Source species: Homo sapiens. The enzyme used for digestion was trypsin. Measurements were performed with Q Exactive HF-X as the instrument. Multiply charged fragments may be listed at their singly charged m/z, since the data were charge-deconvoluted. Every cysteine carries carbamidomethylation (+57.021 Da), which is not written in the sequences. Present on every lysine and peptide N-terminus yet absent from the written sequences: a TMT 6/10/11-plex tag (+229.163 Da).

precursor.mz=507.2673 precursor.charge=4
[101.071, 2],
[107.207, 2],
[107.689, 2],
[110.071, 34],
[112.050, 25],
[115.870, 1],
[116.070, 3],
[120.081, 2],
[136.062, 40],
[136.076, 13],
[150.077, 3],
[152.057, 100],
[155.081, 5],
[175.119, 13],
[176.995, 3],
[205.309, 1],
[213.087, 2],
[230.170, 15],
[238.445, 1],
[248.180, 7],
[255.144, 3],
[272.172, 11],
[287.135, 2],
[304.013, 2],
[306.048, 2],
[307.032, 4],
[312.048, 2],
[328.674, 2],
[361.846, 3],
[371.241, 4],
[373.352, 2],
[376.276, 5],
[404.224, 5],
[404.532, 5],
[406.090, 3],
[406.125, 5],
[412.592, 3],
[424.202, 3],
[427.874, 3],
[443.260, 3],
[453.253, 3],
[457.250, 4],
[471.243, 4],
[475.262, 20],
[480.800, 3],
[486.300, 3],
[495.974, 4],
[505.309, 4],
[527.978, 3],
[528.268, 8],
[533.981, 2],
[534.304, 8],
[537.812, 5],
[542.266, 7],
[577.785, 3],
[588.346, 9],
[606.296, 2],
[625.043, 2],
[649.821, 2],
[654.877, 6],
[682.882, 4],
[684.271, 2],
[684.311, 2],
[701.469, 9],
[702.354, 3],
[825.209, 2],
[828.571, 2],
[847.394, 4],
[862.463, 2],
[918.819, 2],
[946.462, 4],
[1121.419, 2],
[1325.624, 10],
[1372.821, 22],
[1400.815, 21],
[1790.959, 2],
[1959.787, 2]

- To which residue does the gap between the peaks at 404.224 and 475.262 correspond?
  Observed difference: 71.038. Matching residue: alanine (A). Residue mass: 71.037.

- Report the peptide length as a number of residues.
  A total of 16 residues.

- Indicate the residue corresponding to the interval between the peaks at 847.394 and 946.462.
  The gap comes to 99.068. The residue that fits is valine (V), residue mass 99.068.

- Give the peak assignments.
  175.119 -> y(1) +R, 404.224 -> y(3) +TQ, 475.262 -> y(4) +A, 588.346 -> y(5) +I, 847.394 -> b(5), 424.202 -> b(5)²⁺, 946.462 -> b(6) +V, 542.266 -> b(7)²⁺ +H, 361.846 -> b(7)³⁺, 577.785 -> b(8)²⁺ +A, 606.296 -> b(9)²⁺ +G, 404.532 -> b(9)³⁺, 1325.624 -> b(10) +N, 457.250 -> y(4)-H2O, 101.071 -> imm(Q), 110.071 -> imm(H), 136.076 -> imm(Y), 230.170 -> tag ion

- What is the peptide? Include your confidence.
  #1 MEGHYVHAGNIIATQR	almost certain, 99%

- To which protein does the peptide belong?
  Large ribosomal subunit protein bL27m (MRPL27, Q9P0M9), residues 56 to 71.

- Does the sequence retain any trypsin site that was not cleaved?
  None present.

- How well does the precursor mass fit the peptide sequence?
  m/z calculated: 507.2677. Resulting error: -0.8 ppm.